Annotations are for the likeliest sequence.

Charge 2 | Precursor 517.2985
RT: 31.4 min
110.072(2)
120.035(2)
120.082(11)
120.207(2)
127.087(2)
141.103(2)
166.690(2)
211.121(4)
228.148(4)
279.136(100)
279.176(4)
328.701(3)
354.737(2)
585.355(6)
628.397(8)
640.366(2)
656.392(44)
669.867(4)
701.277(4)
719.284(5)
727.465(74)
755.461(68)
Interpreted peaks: 279.136 y2 +PY | 228.148 b2 +AR | 585.355 b5 +PLF | 656.392 b6 +A | 328.701 b6^2 | 755.461 b7 +V | 211.121 b2-NH3 | 628.397 a6 | 727.465 a7 | 120.082 imm F
Assignment: ARPLFAVPY, probability 98%
Mods: none
Elemental formula: C51H76N12O11
Mass error: +6.6 ppm
Cleavages seen: 4 of 8
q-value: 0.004

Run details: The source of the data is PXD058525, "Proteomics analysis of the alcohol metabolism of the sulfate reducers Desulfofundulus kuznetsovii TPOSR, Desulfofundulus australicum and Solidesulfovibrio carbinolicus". The sample: material: cells; genotype: wild type; treatment: electron donor: ethanol; dose: 20 mM; medium: sulfate basal medium with cobalt and vitamin B12; time: mid-exponential phase. For digestion, trypsin was used. Measured on Orbitrap Exploris 480 (HCD).